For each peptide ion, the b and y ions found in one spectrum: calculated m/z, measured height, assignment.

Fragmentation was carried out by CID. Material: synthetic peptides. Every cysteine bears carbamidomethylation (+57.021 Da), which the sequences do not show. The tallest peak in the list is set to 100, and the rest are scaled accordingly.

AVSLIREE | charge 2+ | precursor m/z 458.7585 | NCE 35
148.06[2] (y1)
171.11[26] (b2)
258.14[10] (b3)
277.10[3] (y2)
371.23[10] (b4)
373.71[16] (y6^2+)
385.23[3] (b7^2+)
423.24[2] (y7^2+)
433.20[23] (y3)
484.31[11] (b5)
546.29[41] (y4)
640.41[10] (b6)
659.37[15] (y5)
746.40[100] (y6)
769.46[6] (b7)

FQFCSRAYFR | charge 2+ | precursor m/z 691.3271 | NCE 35
276.13[65] (b2)
322.19[17] (y2)
356.70[2] (y5^2+)
400.21[9] (y6^2+)
423.20[17] (b3)
449.21[4] (b7^2+)
480.23[11] (y7^2+)
485.25[28] (y3)
530.74[9] (b8^2+)
553.76[37] (y8^2+)
556.29[76] (y4)
583.23[7] (b4)
604.27[9] (b9^2+)
617.79[28] (y9^2+)
670.27[37] (b5)
712.39[2] (y5)
799.42[11] (y6)
826.37[37] (b6)
897.40[22] (b7)
959.45[7] (y7)
1060.47[57] (b8)
1106.52[9] (y8)
1207.54[100] (b9)

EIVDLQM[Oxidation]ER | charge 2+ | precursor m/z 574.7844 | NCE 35
175.12[7] (y1)
243.13[13] (b2)
290.13[1] (y4^2+)
304.16[13] (y2)
342.20[9] (b3)
346.67[4] (y5^2+)
404.19[13] (y6^2+)
451.20[50] (y3)
453.72[74] (y7^2+)
457.23[7] (b4)
510.26[30] (y8^2+)
579.26[28] (y4)
692.34[31] (y5)
698.37[7] (b6)
807.37[100] (y6)
845.41[6] (b7)
906.43[38] (y7)
974.45[9] (b8)

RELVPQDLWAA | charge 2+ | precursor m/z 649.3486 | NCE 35
347.17[5] (y3)
399.24[2] (b3)
460.26[2] (y4)
476.27[2] (b8^2+)
498.30[53] (b4)
569.31[65] (b9^2+)
575.28[3] (y5)
595.36[1] (b5)
604.82[100] (b10^2+)
723.41[2] (b6)
800.39[50] (y7)
838.44[2] (b7)
899.46[2] (y8)
951.53[10] (b8)
1012.55[1] (y9)
1137.61[6] (b9)

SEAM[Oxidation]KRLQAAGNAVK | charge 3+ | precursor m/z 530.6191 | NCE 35
217.08[17] (b2)
288.12[8] (b3)
431.26[8] (y4)
435.15[12] (b4)
480.75[17] (b8^2+)
488.28[12] (y5)
514.30[25] (y10^2+)
516.27[12] (b9^2+)
559.32[8] (y6)
578.35[33] (y11^2+)
580.30[8] (b11^2+)
630.36[17] (y7)
637.32[25] (b12^2+)
651.87[12] (y12^2+)
672.84[42] (b13^2+)
687.39[100] (y13^2+)
719.35[8] (b6)
722.37[63] (b14^2+)